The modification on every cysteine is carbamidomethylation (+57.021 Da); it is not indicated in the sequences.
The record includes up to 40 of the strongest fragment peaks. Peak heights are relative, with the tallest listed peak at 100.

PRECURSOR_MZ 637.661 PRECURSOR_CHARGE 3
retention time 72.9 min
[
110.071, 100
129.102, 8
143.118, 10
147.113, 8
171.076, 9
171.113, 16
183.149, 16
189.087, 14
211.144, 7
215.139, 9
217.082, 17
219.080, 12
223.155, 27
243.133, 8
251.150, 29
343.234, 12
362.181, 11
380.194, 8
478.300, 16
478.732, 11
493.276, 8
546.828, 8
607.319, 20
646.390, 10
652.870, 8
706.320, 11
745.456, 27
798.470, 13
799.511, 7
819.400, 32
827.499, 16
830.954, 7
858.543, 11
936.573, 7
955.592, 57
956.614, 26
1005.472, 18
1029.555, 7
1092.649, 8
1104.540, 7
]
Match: SELEEQQMHLNVGLRK
Posterior probability: 90%
PTMs: none; Elemental formula: C80H135N25O27S; Calculated monoisotopic mass: 1909.9680 Da; Explained intensity: 25%; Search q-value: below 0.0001; Stretches of unproven order: S1-E2, L3-M8, L10-R15
Annotated peaks:
[
110.071, 100 [H immonium]
129.102, 8 [y1-H2O]
143.118, 10 [?]
147.113, 8 [y1]
171.076, 9 [?]
171.113, 16 [?]
183.149, 16 [?]
189.087, 14 [a2]
211.144, 7 [?]
215.139, 9 [?]
217.082, 17 [b2]
219.080, 12 [?]
223.155, 27 [?]
243.133, 8 [?]
251.150, 29 [?]
343.234, 12 [?]
362.181, 11 [?]
380.194, 8 [?]
478.300, 16 [?]
478.732, 11 [?]
493.276, 8 [?]
546.828, 8 [?]
607.319, 20 [?]
646.390, 10 [?]
652.870, 8 [?]
706.320, 11 [?]
745.456, 27 [?]
798.470, 13 [?]
799.511, 7 [y7]
819.400, 32 [?]
827.499, 16 [?]
830.954, 7 [?]
858.543, 11 [?]
936.573, 7 [y8]
955.592, 57 [?]
956.614, 26 [?]
1005.472, 18 [?]
1029.555, 7 [?]
1092.649, 8 [?]
1104.540, 7 [?]
]

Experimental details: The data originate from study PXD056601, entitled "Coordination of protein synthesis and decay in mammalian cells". Species of origin: Mus musculus. The proteins were cleaved with trypsin. Instrument and fragmentation method: Orbitrap Exploris 480, HCD.